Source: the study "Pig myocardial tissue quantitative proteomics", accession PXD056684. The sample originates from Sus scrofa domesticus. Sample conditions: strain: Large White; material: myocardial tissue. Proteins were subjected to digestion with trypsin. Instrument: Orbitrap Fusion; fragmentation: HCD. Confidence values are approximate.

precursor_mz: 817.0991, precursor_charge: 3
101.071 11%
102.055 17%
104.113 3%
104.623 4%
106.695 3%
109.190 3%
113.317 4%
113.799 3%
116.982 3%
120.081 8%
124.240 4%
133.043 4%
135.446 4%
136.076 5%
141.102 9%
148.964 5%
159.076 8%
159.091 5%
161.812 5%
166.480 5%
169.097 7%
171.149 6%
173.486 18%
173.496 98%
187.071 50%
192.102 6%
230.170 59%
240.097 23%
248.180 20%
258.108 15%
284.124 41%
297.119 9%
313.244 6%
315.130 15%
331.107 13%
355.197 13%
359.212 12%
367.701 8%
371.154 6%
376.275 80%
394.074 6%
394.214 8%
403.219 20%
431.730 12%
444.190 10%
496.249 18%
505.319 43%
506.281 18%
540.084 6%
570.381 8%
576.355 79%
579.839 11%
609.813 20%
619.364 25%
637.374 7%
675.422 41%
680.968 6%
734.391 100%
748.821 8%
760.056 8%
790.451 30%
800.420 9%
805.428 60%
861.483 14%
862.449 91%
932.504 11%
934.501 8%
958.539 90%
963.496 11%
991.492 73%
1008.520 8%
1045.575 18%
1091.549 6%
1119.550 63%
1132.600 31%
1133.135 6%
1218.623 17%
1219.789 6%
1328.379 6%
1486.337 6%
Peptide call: (tmt)-EFLDAGEQVVSSPADVAEK(tmt)
Match confidence: 0.99
Molecular formula: C102[13C]8H175N23[15N]2O37; Theoretical neutral mass: 2448.2790 Da; Error: -1.4 ppm; Explained intensity: 72%; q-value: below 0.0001; Precursor neutral mass: 2448.275 Da; Residues whose order the peaks leave open: none
Ions assigned:
101.071	Imm-Q
102.055	Imm-E
120.081	Imm-F
141.102	int(PA-CO)
159.076	int(DA-CO)
169.097	int(PA)
187.071	int(DA)
230.170	whole tag
240.097	int(EQ-H2O)
258.108	int(EQ)
284.124	int(PAD)
297.119	int(GEQ-H2O)
315.130	int(GEQ)
359.212	b1
371.154	int(SPAD)
376.275	y1
505.319	y2
506.281	b2
576.355	y3
619.364	b3
675.422	y4
734.391	b4
790.451	y5
805.428	b5
861.483	y6
862.449	b6
958.539	y7
963.496	y17-H2O++
991.492	b7
1045.575	y8
1091.549	a8
1119.550	b8
1132.600	y9
1218.623	b9